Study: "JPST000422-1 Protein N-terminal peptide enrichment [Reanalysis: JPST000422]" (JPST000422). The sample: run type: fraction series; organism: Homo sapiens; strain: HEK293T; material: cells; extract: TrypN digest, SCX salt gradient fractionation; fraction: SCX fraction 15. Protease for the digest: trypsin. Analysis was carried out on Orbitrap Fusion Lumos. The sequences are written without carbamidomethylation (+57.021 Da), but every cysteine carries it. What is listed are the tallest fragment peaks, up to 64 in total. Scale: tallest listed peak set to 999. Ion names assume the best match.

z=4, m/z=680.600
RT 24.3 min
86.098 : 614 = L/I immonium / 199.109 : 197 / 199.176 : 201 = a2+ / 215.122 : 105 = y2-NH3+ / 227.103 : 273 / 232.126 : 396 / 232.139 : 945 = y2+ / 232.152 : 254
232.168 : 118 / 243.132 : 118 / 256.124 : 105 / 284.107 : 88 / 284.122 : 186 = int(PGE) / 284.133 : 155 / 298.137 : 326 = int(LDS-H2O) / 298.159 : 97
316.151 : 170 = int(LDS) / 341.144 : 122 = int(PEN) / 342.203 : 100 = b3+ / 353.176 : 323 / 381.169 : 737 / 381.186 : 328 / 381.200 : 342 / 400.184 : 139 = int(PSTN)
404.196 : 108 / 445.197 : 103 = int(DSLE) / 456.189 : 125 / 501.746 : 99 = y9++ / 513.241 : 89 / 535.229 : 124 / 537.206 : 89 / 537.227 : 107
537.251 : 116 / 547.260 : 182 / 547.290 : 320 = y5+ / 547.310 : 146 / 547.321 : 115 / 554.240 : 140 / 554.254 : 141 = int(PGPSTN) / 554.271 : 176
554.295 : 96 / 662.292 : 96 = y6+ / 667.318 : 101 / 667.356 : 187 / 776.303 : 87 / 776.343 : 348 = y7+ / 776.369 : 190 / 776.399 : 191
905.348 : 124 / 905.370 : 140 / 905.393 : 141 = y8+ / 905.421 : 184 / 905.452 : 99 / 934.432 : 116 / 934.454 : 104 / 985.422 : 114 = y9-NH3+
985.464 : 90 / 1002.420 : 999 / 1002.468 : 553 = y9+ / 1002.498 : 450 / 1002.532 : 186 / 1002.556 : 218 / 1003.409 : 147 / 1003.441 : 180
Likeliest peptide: LLDSLEPPGEPGPSTNIPENDTVDGR
Match probability: 90%
Competing matches: -
Modifications: none; Chemical formula: C115H183N31O45; Cleavages seen: 7 of 25; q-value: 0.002; Measured neutral mass: 2718.371 Da